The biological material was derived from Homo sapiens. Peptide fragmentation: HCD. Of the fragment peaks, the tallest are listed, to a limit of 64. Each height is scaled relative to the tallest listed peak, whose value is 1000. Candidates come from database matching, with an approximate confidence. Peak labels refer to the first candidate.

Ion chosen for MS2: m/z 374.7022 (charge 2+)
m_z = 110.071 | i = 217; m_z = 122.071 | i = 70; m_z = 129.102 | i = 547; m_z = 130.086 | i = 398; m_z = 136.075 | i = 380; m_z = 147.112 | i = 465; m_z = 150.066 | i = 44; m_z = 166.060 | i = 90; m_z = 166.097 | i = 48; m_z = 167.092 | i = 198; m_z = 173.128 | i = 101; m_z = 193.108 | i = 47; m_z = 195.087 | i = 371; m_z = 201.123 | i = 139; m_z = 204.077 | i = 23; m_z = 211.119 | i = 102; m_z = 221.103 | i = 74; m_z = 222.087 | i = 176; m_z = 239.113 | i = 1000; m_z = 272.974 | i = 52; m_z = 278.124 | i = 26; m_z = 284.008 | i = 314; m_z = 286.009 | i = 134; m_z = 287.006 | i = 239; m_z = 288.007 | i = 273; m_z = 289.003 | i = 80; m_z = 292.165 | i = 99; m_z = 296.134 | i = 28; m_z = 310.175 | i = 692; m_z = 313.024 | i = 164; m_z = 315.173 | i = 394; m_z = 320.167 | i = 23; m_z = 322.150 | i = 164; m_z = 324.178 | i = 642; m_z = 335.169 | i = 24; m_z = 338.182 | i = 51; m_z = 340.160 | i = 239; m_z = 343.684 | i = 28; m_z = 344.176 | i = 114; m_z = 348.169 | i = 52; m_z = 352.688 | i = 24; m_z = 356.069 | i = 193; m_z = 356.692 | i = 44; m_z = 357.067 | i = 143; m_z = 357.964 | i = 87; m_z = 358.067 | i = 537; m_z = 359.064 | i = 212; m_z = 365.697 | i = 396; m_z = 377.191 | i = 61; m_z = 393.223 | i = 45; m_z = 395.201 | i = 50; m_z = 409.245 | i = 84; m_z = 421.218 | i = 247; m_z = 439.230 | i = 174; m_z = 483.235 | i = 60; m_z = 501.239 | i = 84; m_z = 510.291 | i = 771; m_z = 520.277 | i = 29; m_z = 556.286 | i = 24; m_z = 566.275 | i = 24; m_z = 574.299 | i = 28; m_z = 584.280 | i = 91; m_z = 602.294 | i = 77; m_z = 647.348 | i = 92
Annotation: 239.113 b2 | 510.291 y4 | 310.175 y2 | 324.178 y5 2+ | 129.102 y1-H2O | 147.112 y1 | 130.086 y1-NH3 | 365.697 p-H2O 2+ | 315.173 y5-H2O 2+ | 136.075 immonium Y | 421.218 b4-H2O | 340.160 b3 | 110.071 immonium H | 439.230 b4 | 322.150 b3-H2O | 201.123 TV internal | 211.119 a2 | 173.128 TV-CO internal | 292.165 y2-H2O | 647.348 y5 | 584.280 b5-H2O | 409.245 y3 | 602.294 b5 | 221.103 b2-H2O | 338.182 HTV internal | 574.299 a5
ID: THTVYK, high, 98%
Mods: none
Formula: C34H53N9O10
Mass error: -2.3 ppm